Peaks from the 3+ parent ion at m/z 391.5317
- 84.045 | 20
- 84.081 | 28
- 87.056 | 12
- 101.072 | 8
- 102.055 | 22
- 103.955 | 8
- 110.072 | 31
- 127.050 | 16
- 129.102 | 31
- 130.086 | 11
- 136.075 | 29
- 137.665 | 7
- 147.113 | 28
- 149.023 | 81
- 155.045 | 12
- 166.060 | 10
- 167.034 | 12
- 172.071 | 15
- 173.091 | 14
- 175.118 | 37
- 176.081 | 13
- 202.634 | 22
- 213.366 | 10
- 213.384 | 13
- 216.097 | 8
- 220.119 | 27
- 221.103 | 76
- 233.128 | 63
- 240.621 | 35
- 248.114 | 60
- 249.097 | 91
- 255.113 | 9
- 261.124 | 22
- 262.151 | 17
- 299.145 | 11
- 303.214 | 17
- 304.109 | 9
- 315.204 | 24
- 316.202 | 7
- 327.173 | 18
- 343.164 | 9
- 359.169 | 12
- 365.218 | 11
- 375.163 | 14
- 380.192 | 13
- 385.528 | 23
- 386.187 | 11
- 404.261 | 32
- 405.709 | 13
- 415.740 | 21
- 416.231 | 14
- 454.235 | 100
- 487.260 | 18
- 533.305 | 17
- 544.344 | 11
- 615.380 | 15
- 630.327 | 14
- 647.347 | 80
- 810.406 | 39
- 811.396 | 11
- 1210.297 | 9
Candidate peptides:
1) QHPYNETKR - firm, 99%
PTMs: none; Mass error: -0.1 ppm; Intensity explained: 54%; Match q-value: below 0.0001; Stretches of unproven order: Q1-H2
Peak assignments:
84.045,Imm-E-H2O
84.081,Imm-K-NH3
87.056,Imm-N
101.072,a1
102.055,Imm-E
110.072,Imm-H
136.075,Imm-Y
175.118,y1
202.634,y3^2+
233.128,int(PY-CO)
248.114,b2-H2O
249.097,b2-NH3
255.113,b4-NH3^2+
261.124,int(PY)
303.214,y2
375.163,int(PYN)
385.528,precursor-H2O^3+
404.261,y3
405.709,y6^2+
454.235,y7^2+
533.305,y4
647.347,y5
810.406,y6

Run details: The analysed material came from Maribacter sp. MAR_2009_72. Experimental condition: strain: MAR_2009_72 (DSM 29384); material: cells; medium: HaHa_100V with 0.3 g/L casamino acids; treatment: galactose; dose: 2 g/L; time: harvest at OD600 0.25. The digest was prepared with trypsin. Setup: Q Exactive HF, HCD.